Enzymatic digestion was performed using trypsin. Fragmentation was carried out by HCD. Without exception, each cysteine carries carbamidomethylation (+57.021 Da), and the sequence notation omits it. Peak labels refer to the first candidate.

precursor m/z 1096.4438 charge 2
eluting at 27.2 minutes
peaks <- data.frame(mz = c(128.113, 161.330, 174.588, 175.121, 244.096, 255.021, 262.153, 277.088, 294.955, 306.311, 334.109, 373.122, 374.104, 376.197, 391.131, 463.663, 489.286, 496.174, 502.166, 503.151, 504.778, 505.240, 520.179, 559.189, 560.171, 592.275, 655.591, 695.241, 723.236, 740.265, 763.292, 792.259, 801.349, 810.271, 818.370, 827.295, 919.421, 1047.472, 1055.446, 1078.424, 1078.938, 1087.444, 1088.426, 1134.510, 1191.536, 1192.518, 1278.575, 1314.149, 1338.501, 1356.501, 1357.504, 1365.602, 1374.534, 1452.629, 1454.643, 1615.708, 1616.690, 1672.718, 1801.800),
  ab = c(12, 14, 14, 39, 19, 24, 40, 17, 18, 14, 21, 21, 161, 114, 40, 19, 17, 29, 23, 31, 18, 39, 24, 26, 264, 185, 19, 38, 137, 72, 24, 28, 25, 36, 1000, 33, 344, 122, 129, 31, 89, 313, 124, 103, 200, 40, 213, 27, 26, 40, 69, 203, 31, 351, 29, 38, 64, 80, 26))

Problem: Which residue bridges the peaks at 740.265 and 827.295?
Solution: Spacing 87.030 -> serine (S), residue mass 87.032.

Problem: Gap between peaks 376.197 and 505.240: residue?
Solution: Spacing 129.043 -> glutamate (E), residue mass 129.043.

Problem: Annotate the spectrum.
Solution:
175.121	y1
262.153	y2
376.197	y3
505.240	y4
592.275	y5
818.370	y7
919.421	y8
1047.472	y9
1134.510	y10
1191.536	y11
1278.575	y12
1365.602	y13
1452.629	y14
1615.708	y15
1672.718	y16
244.096	b2
391.131	b3
520.179	b4
740.265	b6
827.295	b7
1374.534	b13
801.349	y7-NH3
373.122	b3-H2O
374.104	b3-NH3
502.166	b4-H2O
503.151	b4-NH3
559.189	b5-H2O
560.171	b5-NH3
723.236	b6-NH3
763.292	b7-CH4SO
810.271	b7-NH3
1356.501	b13-H2O
1357.504	b13-NH3
1087.444	parent-H2O 2+
277.088	internal M(+15.99)E
334.109	internal M(+15.99)EG

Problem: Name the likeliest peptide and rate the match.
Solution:
1. QDM(+15.99)EGYSSSGSQTPESENSR (prob. 99%)